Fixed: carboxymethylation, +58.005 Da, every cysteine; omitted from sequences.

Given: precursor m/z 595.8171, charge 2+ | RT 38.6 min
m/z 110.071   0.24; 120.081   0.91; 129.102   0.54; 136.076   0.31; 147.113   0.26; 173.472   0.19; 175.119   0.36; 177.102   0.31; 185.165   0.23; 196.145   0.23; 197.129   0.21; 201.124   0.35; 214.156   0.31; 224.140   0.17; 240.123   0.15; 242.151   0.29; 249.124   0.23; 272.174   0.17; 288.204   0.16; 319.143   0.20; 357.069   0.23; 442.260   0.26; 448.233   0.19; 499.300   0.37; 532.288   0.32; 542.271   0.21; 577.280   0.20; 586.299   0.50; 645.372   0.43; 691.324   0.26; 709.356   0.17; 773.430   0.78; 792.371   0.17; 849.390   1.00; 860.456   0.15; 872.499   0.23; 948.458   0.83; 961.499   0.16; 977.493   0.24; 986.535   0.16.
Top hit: GFNVQLQQTR
ID confidence: very strong
Alternatives: none close
Modified residues: none; Matched intensity: 29%; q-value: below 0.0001; Measured neutral mass: 1189.620 Da; Order not shown by the fragments: G1-F2, Q7-T9
What each peak is: 120.081 imm F | 773.430 y6 | 645.372 y5 | 175.119 y1 | 532.288 y4 | 177.102 a2 | 872.499 y7 | 319.143 b3 | 986.535 y8

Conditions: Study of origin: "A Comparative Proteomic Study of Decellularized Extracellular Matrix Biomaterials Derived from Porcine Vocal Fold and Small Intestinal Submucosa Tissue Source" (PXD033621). Species: Sus scrofa. Sample details: material: vocal fold; treatment: decellularized. Protease used: trypsin. Instrument: Orbitrap Fusion.